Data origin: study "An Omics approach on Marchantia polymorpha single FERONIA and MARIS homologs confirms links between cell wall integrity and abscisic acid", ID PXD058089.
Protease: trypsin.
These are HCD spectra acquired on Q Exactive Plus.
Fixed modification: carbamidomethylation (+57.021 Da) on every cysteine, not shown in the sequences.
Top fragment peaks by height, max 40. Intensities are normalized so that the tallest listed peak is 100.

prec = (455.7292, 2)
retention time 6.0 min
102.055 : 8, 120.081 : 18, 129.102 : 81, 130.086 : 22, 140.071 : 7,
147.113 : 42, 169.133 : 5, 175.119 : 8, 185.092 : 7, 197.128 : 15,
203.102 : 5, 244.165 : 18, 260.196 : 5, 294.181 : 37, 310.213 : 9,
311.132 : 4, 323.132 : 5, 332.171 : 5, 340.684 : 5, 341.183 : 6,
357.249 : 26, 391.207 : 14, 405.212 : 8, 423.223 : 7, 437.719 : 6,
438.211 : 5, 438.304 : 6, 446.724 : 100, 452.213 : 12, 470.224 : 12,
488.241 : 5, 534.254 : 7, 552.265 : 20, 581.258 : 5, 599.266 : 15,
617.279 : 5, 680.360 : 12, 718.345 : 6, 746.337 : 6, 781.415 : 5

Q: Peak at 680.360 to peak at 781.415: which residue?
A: Gap 101.055: threonine (T), residue mass 101.048.

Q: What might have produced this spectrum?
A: ETKEEFK
Estimated probability: 99%

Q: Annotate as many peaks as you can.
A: 102.055 [a1], 120.081 [F immonium], 129.102 [y1-H2O], 130.086 [y1-NH3], 147.113 [y1], 203.102 [a2], 294.181 [y2], 332.171 [y5-NH3(2+)], 340.684 [y5(2+)], 341.183 [b3-H2O], 391.207 [y6(2+)], 405.212 [y3-H2O], 423.223 [y3], 446.724 [precursor-H2O(2+)], 470.224 [b4-H2O], 534.254 [y4-H2O], 552.265 [y4], 599.266 [b5-H2O], 617.279 [b5], 680.360 [y5], 746.337 [b6-H2O], 781.415 [y6]